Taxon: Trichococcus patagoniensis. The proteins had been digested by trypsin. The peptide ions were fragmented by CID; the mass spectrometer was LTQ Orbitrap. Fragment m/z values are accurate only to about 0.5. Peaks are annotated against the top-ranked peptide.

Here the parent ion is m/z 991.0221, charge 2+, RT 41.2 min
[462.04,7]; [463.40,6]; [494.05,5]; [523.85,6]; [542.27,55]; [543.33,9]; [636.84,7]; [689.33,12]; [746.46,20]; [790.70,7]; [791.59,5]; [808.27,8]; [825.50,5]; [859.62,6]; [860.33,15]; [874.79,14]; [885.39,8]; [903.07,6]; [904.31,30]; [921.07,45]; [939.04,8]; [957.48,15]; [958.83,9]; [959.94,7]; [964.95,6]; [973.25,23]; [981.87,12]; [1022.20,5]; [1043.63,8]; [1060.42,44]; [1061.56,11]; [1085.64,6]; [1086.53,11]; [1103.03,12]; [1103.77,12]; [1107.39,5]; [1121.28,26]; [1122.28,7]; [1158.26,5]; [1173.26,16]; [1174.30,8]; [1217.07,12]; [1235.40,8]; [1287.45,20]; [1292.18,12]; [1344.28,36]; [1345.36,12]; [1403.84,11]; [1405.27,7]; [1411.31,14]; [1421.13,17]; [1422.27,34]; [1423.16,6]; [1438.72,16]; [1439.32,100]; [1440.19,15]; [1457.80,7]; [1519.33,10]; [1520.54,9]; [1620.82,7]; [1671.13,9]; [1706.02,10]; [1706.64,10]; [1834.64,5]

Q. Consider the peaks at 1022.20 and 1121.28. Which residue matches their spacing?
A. Subtraction gives 99.08, which matches the residue mass of valine (V) (99.07).

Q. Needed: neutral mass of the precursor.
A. The m/z less the proton mass (1.00728), all multiplied by 2, is 1980.030 Da.

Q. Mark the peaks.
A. y5 at 542.27, y6 at 689.33, y7 at 746.46, y8 at 860.33, y10 at 1060.42, y11 at 1173.26, y12 at 1287.45, y13 at 1344.28, y14 at 1457.80, y15 at 1620.82, y16^2+ at 874.79, b4 at 523.85, b5 at 636.84, b7 at 808.27, b8 at 921.07, b9 at 1022.20, b10 at 1121.28, b11 at 1235.40, b12 at 1292.18, b13 at 1439.32, b16 at 1706.64, b17 at 1834.64, b8-18 at 903.07, b8-17 at 904.31, prec-18^2+ at 981.87, y5 isotope at 543.33, y10 isotope at 1061.56, b10 isotope at 1122.28, y11 isotope at 1174.30, y13 isotope at 1345.36, b13 isotope at 1440.19

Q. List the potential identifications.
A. TMQYIGNITVNGFPGIQK [99%]

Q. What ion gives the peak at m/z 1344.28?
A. Peak m/z 1344.28 -> y13: the last 13 residues (GNITVNGFPGIQK), charge 1+.

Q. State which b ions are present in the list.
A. b4, b5, b7, b8, b9, b10, b11, b12, b13, b16 and b17.